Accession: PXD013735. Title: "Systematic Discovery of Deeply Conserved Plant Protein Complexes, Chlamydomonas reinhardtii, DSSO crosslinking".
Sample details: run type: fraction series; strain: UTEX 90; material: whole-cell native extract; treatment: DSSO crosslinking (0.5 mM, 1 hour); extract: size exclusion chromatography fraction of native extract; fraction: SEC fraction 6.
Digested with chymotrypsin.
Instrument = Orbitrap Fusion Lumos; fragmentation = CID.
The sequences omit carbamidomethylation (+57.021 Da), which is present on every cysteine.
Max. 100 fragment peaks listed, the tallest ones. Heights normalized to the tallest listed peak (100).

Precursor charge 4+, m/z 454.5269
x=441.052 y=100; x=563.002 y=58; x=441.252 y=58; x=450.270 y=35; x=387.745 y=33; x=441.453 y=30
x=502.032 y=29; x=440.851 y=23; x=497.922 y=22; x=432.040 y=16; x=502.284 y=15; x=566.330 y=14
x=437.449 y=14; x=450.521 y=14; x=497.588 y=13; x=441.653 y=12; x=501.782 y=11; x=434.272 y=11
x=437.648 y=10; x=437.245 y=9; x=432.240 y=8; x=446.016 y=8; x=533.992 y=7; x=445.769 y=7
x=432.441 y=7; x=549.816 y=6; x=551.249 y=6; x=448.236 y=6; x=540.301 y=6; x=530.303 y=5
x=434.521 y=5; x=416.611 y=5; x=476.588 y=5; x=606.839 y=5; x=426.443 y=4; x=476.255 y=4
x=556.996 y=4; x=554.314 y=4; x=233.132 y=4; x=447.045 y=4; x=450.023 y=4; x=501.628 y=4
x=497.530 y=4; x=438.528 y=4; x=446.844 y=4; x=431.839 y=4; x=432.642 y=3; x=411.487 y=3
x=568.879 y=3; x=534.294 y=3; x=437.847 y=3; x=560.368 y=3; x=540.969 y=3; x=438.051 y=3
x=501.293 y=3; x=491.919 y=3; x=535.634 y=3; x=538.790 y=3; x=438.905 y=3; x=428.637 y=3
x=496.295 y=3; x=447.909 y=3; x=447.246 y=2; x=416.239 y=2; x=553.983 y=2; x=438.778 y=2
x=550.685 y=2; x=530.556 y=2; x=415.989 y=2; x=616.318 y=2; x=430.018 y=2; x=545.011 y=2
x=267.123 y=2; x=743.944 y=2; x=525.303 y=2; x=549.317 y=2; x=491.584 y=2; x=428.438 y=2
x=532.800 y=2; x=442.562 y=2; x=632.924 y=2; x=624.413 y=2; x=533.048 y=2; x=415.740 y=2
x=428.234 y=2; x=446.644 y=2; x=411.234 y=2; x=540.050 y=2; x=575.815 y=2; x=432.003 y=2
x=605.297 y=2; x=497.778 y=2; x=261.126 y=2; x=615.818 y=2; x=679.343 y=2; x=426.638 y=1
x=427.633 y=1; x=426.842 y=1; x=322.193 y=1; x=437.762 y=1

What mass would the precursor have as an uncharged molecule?
Neutral mass: 1814.078 Da; formula: (m/z − 1.00728) × 4.

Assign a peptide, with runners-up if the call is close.
KSISKIRPILKEKQM[Oxidation] [95%]

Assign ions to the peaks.
y(4) 551.249; y(5) 679.343; y(8)^2 501.782; y(12)^2 743.944; y(12)^3 496.295; y(13)^3 533.992; y(14)^3 563.002; b(10)^2 568.879; b(11)^2 632.924; b(14)^3 550.685; y(4)-18^2 267.123; b(10)-17^2 560.368; b(11)-17^2 624.413; p-64^4 438.528; p-18^4 450.023; p-17^4 450.270; p-64^4 iso1 438.778; p-17^4 iso1 450.521

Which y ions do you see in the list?
y4, y5, y8, y12, y13 and y14.